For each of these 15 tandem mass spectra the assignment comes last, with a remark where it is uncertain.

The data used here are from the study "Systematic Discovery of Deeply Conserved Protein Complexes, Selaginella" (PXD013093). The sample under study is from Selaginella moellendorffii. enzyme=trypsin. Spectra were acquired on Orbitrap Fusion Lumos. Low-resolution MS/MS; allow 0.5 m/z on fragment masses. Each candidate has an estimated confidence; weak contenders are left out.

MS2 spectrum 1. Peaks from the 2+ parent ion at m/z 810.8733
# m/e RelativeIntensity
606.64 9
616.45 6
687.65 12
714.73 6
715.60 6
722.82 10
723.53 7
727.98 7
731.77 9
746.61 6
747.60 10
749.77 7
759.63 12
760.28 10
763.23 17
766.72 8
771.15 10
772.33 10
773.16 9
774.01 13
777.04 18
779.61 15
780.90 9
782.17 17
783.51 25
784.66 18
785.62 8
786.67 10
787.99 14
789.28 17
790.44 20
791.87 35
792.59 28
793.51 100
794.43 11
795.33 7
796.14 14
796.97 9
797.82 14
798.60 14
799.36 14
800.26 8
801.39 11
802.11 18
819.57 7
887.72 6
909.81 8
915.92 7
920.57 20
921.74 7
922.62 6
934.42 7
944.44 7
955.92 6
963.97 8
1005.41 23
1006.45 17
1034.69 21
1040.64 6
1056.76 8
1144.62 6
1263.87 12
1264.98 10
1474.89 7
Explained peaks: 802.11 precursor-H2O²⁺, 819.57 y7, 920.57 y8, 921.74 y8 M+1, 1034.69 y9, 1144.62 y10-H2O, 1263.87 y11, 1264.98 y11 M+1, 1474.89 b14
Proposed peptide: ASAQTQNTDDDDVLK, probability 0.90
Modified residues: none | From protein: CG-1 domain-containing protein (SELMODRAFT_413101, D8RNC3) | Protein positions: 909-923

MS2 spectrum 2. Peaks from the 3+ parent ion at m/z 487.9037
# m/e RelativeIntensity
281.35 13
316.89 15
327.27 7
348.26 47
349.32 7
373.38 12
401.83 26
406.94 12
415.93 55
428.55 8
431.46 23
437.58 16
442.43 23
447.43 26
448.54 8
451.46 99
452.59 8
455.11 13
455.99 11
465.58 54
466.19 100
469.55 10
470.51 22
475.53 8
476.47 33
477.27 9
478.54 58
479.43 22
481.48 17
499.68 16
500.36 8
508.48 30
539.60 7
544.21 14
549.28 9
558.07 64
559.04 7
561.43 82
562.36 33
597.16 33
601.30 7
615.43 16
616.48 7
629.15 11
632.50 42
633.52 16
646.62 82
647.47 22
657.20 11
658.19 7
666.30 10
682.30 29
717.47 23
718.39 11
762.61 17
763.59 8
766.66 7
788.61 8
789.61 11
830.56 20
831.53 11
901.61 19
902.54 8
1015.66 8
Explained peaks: 281.35 y5²⁺, 316.89 y6²⁺, 348.26 y3, 373.38 y7²⁺, 406.94 b7-H2O²⁺, 415.93 b7²⁺, 442.43 b8-H2O²⁺, 447.43 y4, 448.54 y4 M+1, 451.46 b8²⁺, 508.48 b9²⁺, 558.07 b10²⁺, 561.43 y5, 562.36 y5 M+1, 601.30 b11²⁺, 615.43 y6-NH3, 616.48 y6-NH3 M+1, 632.50 y6, 633.52 y6 M+1, 717.47 b6, 718.39 b6 M+1, 830.56 b7, 831.53 b7 M+1, 901.61 b8, 902.54 b8 M+1, 1015.66 b9
Proposed peptide: SAHYEELANVSNK, probability 0.99
Modified residues: none | From protein: Uncharacterized protein (SELMODRAFT_425597, D8STM0) | Protein positions: 682-694

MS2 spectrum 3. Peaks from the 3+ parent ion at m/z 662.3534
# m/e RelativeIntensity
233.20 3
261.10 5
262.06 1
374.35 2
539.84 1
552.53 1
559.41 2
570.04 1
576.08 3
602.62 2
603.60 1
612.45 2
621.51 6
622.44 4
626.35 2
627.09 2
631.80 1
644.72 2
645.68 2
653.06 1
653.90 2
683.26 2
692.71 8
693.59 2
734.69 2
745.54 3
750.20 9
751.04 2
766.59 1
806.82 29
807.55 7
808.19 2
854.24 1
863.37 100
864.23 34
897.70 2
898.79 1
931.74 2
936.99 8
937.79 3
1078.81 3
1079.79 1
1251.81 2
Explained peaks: 233.20 a2, 261.10 b2, 576.08 y14³⁺, 621.51 y5, 626.35 b10²⁺, 692.71 y11²⁺, 750.20 y12²⁺, 806.82 y13²⁺, 863.37 y14²⁺
Proposed peptide: LFILDYHDAYLPYLTK, probability 0.90
Modified residues: none

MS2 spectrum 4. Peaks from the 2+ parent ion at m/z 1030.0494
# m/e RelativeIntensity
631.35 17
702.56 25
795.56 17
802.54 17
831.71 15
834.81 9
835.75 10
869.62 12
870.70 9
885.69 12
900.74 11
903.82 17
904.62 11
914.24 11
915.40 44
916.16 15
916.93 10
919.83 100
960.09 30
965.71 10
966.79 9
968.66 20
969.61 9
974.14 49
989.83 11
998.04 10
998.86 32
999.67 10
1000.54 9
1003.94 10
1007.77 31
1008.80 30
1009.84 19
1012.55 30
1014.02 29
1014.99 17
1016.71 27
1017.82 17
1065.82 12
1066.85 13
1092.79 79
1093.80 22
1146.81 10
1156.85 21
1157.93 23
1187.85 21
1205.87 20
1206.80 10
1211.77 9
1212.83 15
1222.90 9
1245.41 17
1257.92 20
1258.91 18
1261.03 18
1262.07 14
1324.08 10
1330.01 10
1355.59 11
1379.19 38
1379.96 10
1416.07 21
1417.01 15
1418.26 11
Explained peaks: 702.56 y6, 802.54 b8, 831.71 y7, 885.69 b9-H2O, 903.82 b9, 1016.71 b10-H2O, 1017.82 b10-H2O M+1, 1156.85 y10, 1211.77 b12-NH3, 1257.92 y11, 1258.91 y11 M+1, 1416.07 y13, 1417.01 y13 M+1
Proposed peptide: VQVGLFSATMPPEALEITR, probability 0.90
Modified residues: none

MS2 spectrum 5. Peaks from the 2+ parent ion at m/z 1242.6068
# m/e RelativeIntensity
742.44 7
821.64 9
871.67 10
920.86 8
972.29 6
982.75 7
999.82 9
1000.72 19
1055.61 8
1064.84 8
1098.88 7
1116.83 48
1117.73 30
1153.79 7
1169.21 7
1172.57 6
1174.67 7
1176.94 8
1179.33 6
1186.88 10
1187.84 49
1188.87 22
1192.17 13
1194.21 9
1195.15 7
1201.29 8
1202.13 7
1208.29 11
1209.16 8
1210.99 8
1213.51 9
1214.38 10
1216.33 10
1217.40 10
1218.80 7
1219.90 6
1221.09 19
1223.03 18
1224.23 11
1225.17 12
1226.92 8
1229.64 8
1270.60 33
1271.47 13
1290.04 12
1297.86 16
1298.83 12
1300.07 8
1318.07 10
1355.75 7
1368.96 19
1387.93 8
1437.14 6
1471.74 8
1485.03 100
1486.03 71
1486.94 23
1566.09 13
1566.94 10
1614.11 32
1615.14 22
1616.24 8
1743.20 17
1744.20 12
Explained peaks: 821.64 y7, 871.67 b8, 920.86 y8, 982.75 b9-H2O, 1000.72 b9, 1098.88 y10-H2O, 1116.83 y10, 1117.73 y10 M+1, 1187.84 y11, 1188.87 y11 M+1, 1297.86 b12, 1298.83 b12 M+1, 1368.96 b13, 1387.93 y13, 1485.03 y14, 1486.03 y14 M+1, 1614.11 y15, 1615.14 y15 M+1, 1743.20 y16, 1744.20 y16 M+1
Proposed peptide: LEEGEALEEPAEAPVVDELTSTR, probability 0.90
Modified residues: none | From protein: Uncharacterized protein (SELMODRAFT_443333, D8S0I6) | Protein positions: 1112-1134

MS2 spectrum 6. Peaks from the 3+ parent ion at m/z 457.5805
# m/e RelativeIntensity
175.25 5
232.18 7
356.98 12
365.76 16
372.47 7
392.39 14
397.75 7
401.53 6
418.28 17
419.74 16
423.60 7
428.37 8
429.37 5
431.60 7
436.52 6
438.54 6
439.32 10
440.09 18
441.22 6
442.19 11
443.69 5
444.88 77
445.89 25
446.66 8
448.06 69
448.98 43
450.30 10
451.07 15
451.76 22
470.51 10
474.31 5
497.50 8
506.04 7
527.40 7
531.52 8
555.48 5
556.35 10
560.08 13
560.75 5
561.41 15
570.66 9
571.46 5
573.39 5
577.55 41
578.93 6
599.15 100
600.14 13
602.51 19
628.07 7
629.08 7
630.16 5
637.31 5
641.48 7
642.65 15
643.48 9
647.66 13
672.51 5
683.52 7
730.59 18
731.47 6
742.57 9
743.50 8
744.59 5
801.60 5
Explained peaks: 175.25 b2, 232.18 b3, 428.37 y4, 451.76 precursor-H2O³⁺, 474.31 b5, 506.04 y10²⁺, 527.40 y5, 570.66 y11²⁺, 573.39 b6, 599.15 y12²⁺, 642.65 y13²⁺
Proposed peptide: SSGEIVASLVGHSK, probability 0.98
Modified residues: none

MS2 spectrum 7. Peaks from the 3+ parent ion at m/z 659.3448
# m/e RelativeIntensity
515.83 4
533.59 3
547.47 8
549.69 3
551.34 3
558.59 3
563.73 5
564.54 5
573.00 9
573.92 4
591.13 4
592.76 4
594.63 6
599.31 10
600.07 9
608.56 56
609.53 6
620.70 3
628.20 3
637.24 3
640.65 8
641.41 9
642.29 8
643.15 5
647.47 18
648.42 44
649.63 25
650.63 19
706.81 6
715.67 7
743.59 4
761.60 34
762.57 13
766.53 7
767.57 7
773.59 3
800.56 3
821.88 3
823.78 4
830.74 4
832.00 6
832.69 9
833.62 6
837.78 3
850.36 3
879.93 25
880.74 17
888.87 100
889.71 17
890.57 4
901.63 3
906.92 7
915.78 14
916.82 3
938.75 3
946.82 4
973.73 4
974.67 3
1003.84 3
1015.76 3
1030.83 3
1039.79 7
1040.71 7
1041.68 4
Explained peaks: 547.47 y5, 573.00 b11²⁺, 608.56 b12²⁺, 648.42 y6, 761.60 y7, 762.57 y7 M+1, 832.69 y8, 833.62 y8 M+1, 888.87 y17²⁺, 915.78 b18²⁺, 973.73 b9
Proposed peptide: TVLDKDATEGNALTETGIK, probability 0.99
Modified residues: none

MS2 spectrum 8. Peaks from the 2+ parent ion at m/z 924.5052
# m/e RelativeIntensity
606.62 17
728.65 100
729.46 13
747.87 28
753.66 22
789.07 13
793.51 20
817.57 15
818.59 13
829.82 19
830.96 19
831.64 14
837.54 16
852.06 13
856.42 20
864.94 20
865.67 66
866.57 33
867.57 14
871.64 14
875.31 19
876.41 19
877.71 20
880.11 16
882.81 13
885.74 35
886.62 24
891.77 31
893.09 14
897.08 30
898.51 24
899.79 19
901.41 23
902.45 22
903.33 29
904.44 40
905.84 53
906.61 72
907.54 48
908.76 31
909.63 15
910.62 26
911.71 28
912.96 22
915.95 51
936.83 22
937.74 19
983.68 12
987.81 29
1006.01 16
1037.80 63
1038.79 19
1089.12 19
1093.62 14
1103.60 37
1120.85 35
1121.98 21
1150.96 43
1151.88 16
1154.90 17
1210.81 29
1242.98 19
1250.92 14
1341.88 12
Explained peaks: 728.65 y6, 729.46 y6 M+1, 865.67 y7, 866.57 y7 M+1, 915.95 precursor-H2O²⁺, 936.83 y8, 983.68 b9, 1037.80 y9, 1038.79 y9 M+1, 1120.85 b10, 1121.98 b10 M+1, 1150.96 y10, 1151.88 y10 M+1
Proposed peptide: QEVEIVLTAHPTQINR, probability 0.90
Modified residues: none

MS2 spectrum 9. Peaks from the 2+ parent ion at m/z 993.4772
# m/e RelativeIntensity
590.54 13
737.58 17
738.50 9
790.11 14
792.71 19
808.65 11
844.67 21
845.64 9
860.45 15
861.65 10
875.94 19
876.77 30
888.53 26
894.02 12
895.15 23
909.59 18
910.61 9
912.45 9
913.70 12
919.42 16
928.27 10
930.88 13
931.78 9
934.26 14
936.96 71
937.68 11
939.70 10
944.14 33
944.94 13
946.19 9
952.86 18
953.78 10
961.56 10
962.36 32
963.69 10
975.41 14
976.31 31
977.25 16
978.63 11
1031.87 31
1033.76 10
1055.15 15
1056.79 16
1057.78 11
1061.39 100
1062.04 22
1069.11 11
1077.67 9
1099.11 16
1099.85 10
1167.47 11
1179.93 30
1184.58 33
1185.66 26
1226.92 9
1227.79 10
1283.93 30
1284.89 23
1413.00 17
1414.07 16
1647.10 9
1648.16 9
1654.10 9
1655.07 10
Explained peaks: 590.54 y6, 737.58 y7, 738.50 y7 M+1, 808.65 y8, 909.59 y9, 910.61 y9 M+1, 913.70 b10-NH3, 1056.79 y10, 1057.78 y10 M+1, 1077.67 b11, 1226.92 y12, 1283.93 y13, 1284.89 y13 M+1, 1413.00 y14, 1414.07 y14 M+1, 1647.10 y16, 1648.16 y16 M+1, 1654.10 b17, 1655.07 b17 M+1
Proposed peptide: NPGASFEGGIM[Oxidation]TAFSAVSAR, probability 0.90
Modified residues: oxidation on M11

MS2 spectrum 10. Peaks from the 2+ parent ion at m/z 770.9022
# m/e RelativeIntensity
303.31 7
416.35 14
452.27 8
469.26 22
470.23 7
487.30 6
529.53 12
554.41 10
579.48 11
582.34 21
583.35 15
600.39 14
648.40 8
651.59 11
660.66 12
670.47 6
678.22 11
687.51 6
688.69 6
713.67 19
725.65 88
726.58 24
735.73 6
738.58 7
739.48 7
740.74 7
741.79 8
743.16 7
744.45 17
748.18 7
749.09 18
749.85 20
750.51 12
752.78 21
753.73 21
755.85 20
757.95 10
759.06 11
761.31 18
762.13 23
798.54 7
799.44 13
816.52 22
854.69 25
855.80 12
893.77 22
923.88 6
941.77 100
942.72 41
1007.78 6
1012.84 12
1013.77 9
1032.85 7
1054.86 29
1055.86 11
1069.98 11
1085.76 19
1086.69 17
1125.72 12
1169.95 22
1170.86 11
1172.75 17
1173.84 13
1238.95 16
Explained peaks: 303.31 y2, 416.35 y3, 487.30 b5, 529.53 y4, 600.39 b6, 670.47 b7-NH3, 678.22 y12²⁺, 687.51 b7, 725.65 y6, 726.58 y6 M+1, 762.13 precursor-H2O²⁺, 798.54 b8-H2O, 799.44 b8-NH3, 816.52 b8, 854.69 y7, 855.80 y7 M+1, 923.88 y8-H2O, 941.77 y8, 942.72 y8 M+1, 1054.86 y9, 1055.86 y9 M+1, 1125.72 b11, 1169.95 y10, 1170.86 y10 M+1, 1238.95 b12
Proposed peptide: EGNADISEPVLIQR, probability 0.99
Modified residues: none

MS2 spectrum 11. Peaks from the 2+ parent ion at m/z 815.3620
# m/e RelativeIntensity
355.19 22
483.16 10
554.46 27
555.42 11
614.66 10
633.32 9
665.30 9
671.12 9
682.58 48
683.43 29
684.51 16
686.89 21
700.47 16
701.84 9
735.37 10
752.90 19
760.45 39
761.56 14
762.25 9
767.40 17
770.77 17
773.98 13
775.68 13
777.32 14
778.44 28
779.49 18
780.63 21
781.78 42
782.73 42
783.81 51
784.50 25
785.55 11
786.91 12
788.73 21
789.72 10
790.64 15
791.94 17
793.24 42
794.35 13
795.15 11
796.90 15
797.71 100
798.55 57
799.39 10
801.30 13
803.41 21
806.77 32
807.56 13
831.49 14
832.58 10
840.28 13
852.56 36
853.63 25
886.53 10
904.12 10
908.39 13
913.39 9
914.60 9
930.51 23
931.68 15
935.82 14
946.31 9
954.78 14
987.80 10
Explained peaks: 554.46 y4, 555.42 y4 M+1, 682.58 y5, 760.45 b6-H2O, 761.56 b6-H2O M+1, 778.44 b6, 779.49 b6 M+1, 806.77 precursor-H2O²⁺, 831.49 b7-H2O, 832.58 b7-H2O M+1, 852.56 y7, 853.63 y7 M+1
Proposed peptide: EQQDNYAVQSYER, probability 0.90
Modified residues: none

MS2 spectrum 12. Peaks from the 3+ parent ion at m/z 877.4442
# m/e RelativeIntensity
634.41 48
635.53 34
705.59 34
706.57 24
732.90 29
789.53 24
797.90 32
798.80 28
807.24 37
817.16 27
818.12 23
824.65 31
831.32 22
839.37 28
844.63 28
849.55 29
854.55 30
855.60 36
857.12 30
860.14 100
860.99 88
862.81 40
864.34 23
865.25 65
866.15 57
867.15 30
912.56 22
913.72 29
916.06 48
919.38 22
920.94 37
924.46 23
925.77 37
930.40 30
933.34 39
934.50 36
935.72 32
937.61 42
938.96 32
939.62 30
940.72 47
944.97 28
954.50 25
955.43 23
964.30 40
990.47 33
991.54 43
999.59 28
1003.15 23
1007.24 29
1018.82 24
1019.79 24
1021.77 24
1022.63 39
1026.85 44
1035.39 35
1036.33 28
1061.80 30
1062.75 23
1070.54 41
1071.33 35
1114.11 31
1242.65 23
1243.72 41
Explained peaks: 634.41 y6, 705.59 y7, 807.24 b15²⁺, 954.50 b18-H2O²⁺ or a9, 1070.54 b21²⁺, 1242.65 b24²⁺
Proposed peptide: HLMTVAELSESLTSIEAIAAASEEK, probability 0.90
Modified residues: none | From protein: Uncharacterized protein (SELMODRAFT_425597, D8STM0) | Protein positions: 421-445

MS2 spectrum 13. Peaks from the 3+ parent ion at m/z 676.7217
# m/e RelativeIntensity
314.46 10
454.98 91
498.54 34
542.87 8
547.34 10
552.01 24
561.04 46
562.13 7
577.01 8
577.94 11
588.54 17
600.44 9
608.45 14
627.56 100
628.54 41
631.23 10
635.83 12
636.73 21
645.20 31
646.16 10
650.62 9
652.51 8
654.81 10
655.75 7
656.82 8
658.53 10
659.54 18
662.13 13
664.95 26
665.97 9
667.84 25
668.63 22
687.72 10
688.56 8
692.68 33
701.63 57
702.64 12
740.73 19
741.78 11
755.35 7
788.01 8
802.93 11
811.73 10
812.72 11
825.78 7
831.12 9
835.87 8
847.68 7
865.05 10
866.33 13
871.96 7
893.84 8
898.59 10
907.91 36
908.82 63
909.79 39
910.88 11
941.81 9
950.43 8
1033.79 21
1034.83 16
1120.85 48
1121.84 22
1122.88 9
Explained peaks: 314.46 y5²⁺, 454.98 y8²⁺, 498.54 y9²⁺, 552.01 b11-H2O²⁺, 561.04 b11²⁺, 627.56 y5, 628.54 y5 M+1, 645.20 b13²⁺, 692.68 b14-H2O²⁺, 701.63 b14²⁺, 740.73 y6, 741.78 y6 M+1, 811.73 y7, 907.91 y17²⁺, 908.82 y8, 909.79 y8 M+1, 1033.79 b10, 1034.83 b10 M+1, 1120.85 b11, 1121.84 b11 M+1
Proposed peptide: TIDVHPISGLSPALPELLR, probability 0.90
Modified residues: none

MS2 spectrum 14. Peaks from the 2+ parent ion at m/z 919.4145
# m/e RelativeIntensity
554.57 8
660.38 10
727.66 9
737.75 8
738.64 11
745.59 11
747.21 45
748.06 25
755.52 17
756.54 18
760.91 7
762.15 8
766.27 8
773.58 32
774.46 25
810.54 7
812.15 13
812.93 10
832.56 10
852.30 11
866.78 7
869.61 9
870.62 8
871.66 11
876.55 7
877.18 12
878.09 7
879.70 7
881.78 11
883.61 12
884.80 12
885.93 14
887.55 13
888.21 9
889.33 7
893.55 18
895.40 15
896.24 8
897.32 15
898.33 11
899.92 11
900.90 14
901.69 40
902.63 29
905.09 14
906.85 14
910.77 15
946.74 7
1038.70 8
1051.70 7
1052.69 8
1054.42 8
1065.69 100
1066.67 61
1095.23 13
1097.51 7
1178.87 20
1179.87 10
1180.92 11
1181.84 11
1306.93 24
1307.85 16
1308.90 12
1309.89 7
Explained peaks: 812.15 y14²⁺, 1051.70 y9
Proposed peptide: SQGQEQEEGDFEVVTR, probability 0.75

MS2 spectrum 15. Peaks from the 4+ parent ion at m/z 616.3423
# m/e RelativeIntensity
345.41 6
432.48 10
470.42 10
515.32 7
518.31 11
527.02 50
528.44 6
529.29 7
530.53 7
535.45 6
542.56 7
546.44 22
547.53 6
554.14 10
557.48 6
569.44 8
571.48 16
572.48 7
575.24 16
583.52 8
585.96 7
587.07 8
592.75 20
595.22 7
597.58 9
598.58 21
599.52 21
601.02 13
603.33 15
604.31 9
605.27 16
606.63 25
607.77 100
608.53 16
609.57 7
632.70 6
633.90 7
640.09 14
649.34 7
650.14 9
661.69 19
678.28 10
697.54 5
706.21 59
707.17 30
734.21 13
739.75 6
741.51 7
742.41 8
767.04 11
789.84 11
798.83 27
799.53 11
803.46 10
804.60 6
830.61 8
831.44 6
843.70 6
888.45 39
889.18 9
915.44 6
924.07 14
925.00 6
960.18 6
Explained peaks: 470.42 b4, 527.02 b10²⁺, 529.29 y5-NH3, 546.44 y5, 547.53 y5 M+1, 571.48 y11²⁺ or b5, 583.52 b11²⁺, 649.34 y12²⁺, 661.69 b12²⁺, 706.21 y13²⁺, 741.51 y14²⁺, 798.83 y15²⁺, 803.46 y8, 804.60 y8 M+1, 830.61 b15²⁺, 888.45 b16²⁺
Proposed peptide: KIDLTPAQNALRPLQDAANSVAR, probability 0.99
Modified residues: none | From protein: Plastid lipid-associated protein/fibrillin conserved domain-containing protein (SELMODRAFT_156313, D8SL39) | Protein positions: 249-271